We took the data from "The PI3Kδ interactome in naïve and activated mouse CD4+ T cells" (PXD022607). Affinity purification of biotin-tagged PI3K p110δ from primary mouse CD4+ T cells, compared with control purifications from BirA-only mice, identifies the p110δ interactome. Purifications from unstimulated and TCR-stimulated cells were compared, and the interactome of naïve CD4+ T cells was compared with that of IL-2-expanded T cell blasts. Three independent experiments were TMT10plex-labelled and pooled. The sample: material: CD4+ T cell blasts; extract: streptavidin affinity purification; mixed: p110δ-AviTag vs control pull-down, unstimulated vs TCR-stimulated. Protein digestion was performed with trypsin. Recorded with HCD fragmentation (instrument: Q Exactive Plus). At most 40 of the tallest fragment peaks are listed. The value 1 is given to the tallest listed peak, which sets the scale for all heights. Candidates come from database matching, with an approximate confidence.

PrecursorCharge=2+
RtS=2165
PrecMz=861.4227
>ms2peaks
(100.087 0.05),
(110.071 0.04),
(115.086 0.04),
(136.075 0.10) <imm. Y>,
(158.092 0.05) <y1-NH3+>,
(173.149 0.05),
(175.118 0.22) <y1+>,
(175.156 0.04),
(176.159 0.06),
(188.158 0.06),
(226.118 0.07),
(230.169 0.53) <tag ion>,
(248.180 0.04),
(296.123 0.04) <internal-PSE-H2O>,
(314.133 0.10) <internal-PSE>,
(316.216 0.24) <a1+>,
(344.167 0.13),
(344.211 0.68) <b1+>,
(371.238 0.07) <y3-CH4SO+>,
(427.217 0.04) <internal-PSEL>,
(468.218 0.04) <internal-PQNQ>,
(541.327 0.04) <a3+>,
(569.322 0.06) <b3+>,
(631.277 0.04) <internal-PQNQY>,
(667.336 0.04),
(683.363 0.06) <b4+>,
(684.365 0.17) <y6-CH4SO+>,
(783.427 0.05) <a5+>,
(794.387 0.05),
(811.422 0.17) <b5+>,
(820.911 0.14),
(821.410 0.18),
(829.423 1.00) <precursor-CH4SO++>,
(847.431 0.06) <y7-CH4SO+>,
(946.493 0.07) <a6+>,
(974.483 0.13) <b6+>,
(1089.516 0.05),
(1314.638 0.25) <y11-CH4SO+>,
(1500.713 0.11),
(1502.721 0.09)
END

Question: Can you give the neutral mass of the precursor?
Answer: Multiplying (m/z − 1.00728) by 2 gives a neutral mass of 1720.831 Da.

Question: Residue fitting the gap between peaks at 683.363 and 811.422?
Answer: It works out to 128.059, which fits glutamine (Q) (residue mass 128.059).

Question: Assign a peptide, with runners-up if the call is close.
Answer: (+229.16)-NPQNQYPSELM(+15.99)R (99%)

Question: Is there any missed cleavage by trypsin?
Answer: No.

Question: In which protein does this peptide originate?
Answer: DNA replication licensing factor MCM7 (Mcm7, Q61881), residues 121 to 132.

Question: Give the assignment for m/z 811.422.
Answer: m/z 811.422 represents b5+, namely the first 5 residues (NPQNQ), charge 1+.

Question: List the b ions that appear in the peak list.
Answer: b1, b3, b4, b5 and b6.